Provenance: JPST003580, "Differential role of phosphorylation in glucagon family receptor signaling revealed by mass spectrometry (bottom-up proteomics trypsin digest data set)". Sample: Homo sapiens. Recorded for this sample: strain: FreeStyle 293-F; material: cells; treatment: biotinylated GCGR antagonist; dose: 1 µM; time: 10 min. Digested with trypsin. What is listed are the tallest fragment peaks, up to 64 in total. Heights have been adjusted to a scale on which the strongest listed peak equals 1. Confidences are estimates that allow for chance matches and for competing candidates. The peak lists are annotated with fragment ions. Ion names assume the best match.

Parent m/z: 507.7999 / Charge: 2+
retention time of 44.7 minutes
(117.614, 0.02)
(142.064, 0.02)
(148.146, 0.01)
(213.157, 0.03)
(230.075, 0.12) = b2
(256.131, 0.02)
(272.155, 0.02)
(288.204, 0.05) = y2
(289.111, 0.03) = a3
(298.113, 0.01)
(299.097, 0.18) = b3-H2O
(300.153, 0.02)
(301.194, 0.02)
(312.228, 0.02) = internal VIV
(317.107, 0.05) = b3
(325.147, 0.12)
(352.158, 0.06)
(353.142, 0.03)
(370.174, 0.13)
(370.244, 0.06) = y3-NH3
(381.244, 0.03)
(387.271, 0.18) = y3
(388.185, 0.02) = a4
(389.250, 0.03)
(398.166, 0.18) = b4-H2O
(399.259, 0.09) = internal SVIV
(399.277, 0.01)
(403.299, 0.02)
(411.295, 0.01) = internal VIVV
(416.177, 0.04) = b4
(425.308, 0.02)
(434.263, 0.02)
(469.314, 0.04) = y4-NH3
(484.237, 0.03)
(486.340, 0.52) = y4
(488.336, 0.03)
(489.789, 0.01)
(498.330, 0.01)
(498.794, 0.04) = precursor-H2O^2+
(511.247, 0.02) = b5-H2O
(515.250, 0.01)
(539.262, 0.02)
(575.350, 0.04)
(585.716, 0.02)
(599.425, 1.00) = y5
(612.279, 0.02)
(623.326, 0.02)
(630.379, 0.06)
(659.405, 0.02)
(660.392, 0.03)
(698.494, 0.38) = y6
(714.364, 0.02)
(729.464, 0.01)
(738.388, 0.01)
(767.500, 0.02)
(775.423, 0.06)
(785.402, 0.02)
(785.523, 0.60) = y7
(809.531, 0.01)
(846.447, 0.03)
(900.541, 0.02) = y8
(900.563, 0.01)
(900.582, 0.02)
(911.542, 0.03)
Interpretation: (cam)-GDSVIVVLR, fairly confident
PTMs: carbamidomethylation on the N-terminus
Calculated mass: 1013.5869 Da
Precursor error: -1.7 ppm
Cleavages seen: 7 of 8
Protein match: Small nuclear ribonucleoprotein Sm D2 (SNRPD2, P62316)
Protein positions: 103-111
Measured neutral mass: 1013.585 Da
Order not shown by the fragments: L8-R9